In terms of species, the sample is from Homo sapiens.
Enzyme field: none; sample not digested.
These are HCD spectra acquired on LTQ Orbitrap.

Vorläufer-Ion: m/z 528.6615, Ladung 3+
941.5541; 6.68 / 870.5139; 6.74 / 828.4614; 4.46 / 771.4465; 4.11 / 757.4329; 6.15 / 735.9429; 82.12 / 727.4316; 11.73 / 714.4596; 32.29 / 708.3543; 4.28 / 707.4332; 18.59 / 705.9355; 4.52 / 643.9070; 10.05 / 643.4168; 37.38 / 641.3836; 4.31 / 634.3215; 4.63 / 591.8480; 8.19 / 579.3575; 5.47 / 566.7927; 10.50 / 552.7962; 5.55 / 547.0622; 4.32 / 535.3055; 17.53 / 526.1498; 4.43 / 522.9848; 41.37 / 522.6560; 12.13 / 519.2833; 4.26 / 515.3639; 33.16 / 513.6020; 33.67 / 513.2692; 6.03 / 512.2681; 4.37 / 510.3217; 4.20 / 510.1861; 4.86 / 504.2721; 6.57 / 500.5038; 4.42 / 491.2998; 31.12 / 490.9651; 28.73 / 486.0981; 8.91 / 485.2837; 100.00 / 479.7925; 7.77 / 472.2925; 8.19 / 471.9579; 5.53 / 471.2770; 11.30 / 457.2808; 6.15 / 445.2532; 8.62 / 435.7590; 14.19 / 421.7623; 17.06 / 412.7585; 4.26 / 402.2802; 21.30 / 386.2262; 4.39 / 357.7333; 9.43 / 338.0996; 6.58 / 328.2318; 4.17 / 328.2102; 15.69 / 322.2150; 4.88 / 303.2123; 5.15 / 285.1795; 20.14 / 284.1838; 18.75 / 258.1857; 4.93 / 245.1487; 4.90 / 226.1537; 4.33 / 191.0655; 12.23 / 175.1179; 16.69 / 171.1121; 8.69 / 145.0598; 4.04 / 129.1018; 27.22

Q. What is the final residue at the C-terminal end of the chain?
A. Arginine, symbol R.

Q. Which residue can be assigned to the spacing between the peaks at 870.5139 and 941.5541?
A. Subtraction gives 71.0402, which matches the residue mass of alanine (A) (71.0371).

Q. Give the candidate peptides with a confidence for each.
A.
1) IGQKRSTVAQLVKR (99%)

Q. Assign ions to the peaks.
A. 171.1121 is b2 | 175.1179 is y1 | 258.1857 is y4^2 | 303.2123 is y2 | 322.2150 is y5^2 | 357.7333 is y6^2 | 386.2262 is b7^2 | 402.2802 is y3 | 435.7590 is b8^2 | 471.2770 is b9^2 | 471.9579 is y12^3 | 472.2925 is y12^3 iso1 | 490.9651 is y13^3 | 491.2998 is y13^3 iso1 | 515.3639 is y4 | 522.6560 is prec-H2O^3 | 522.9848 is prec-NH3^3 | 535.3055 is b10^2 | 579.3575 is y10^2 | 591.8480 is b11^2 | 641.3836 is b12^2 | 643.4168 is y5 | 707.4332 is y12^2 | 714.4596 is y6 | 727.4316 is y13-NH3^2 | 735.9429 is y13^2 | 771.4465 is b7 | 870.5139 is b8 | 941.5541 is b9